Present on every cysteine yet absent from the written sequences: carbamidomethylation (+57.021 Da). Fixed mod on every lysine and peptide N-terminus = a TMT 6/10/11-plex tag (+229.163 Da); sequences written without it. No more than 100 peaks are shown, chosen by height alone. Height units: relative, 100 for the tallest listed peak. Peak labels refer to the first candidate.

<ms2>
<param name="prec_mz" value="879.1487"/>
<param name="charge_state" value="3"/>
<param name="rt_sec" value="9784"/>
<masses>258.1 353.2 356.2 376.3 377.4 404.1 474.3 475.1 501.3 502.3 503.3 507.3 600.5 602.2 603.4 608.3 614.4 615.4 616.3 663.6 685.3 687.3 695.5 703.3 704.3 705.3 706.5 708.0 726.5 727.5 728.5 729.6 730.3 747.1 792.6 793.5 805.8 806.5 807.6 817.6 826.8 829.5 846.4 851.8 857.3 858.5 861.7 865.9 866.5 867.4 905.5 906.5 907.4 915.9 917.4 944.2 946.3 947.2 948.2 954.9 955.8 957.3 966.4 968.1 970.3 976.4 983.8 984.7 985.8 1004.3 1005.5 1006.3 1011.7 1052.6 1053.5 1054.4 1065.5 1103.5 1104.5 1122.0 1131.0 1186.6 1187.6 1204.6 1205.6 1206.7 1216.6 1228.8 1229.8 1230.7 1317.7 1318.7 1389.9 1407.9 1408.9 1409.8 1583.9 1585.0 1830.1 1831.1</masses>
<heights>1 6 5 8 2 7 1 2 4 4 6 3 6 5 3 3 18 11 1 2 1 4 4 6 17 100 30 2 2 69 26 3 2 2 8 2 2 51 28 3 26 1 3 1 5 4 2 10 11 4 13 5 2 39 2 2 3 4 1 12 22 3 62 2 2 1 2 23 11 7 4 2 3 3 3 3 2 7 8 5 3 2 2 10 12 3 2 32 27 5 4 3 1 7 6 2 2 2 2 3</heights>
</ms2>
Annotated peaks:
353.2: y4^2
376.3: y1
377.4: y1 isotope
501.3: b3
507.3: y2
608.3: y3
614.4: b4
695.5: y10-18^2
704.3: y10^2
705.3: y4
727.5: b5
728.5: b5 isotope
792.6: b12^2
806.5: y5
807.6: y5 isotope
817.6: y12-18^2
826.8: y12^2
865.9: b13^2
905.5: y6
915.9: b14^2
954.9: y14^2
966.4: b15^2
984.7: b7
985.8: b7 isotope
1011.7: y15^2
1052.6: y7
1228.8: b9
1229.8: b9 isotope
1407.9: y10
1408.9: y10 isotope
1583.9: b12
1585.0: b12 isotope
1830.1: b14
Best hit: SLALLPCPFPEEFVTPTMK (99%)
Modified residues: only the fixed ones
Precursor mass error: +1.4 ppm
Matched intensity: 69%
Bonds covered: 12 of 18
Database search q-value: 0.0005
Protein match: Long chain acyl-CoA synthetase 7 (PAPYR_5786, A0ABQ8UL13)
Location: 646-664
Precursor neutral mass: 2634.424 Da
Termini: one end was not made by the enzyme
Stretches of unproven order: S1-A3, P6-C7, P8-F9, P10-E12

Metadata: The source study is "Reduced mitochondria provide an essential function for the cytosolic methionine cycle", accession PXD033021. Taxonomy: Paratrimastix pyriformis. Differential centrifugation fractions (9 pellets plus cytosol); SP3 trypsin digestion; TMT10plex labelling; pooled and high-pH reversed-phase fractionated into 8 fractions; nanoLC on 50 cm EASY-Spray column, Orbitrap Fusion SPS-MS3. Sample conditions: material: cells; tmt channels: differential centrifugation subcellular fractions (LOPIT). Peptides were generated by digestion with trypsin. Fragment spectra were generated by CID and measured on Orbitrap Fusion. Fragments were measured at unit resolution, so match them within 0.5 m/z.